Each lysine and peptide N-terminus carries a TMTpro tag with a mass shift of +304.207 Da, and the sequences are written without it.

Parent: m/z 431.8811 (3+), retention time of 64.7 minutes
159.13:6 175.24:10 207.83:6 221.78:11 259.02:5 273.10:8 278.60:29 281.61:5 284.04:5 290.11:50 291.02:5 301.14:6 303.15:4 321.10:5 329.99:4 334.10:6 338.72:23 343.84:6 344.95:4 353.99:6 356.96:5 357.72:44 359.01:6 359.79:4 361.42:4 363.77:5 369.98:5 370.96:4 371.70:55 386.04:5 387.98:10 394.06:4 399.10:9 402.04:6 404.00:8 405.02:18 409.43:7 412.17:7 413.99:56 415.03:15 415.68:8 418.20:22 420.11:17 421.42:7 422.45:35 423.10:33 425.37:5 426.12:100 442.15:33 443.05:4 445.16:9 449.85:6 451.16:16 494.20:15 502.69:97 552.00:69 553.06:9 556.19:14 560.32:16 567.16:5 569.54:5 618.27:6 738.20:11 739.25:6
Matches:
#1 HNWFDDR: confident
Molecular formula: C52[13C]7H81N15[15N]2O16 | Monoisotopic mass: 1292.6223 Da | Intensity explained: 43% | Backbone bonds with an ion: 6 of 6 | Neutral mass: 1292.621 Da | Order not fixed by the main ion series: none
Identified fragments:
- y2, 290.11
- y3, 405.02
- y4, 552.00
- y5, 738.20
- b1, 442.15
- b1^2, 221.78
- b2, 556.19
- b2^2, 278.60
- b3^2, 371.70
- b4^2, 445.16
- b5^2, 502.69
- b6^2, 560.32
- y3-17, 387.98
- immonium W, 159.13
- b1 iso1, 443.05
- y4 iso1, 553.06
- y5 iso1, 739.25

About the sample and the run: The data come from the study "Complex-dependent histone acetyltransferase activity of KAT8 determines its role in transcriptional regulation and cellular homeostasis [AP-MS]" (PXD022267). Sample organism: Homo sapiens. The sample: strain: THP-1; material: cells, anti-FLAG immunoprecipitate; treatment: anti-FLAG pull-down; mixed bait: parental, FLAG-KANSL2, FLAG-KANSL3, FLAG-KAT8. Proteins were proteolysed with trypsin. Precursors were fragmented using CID; instrument: Orbitrap Fusion Lumos. Fragment tolerance: 0.5 m/z.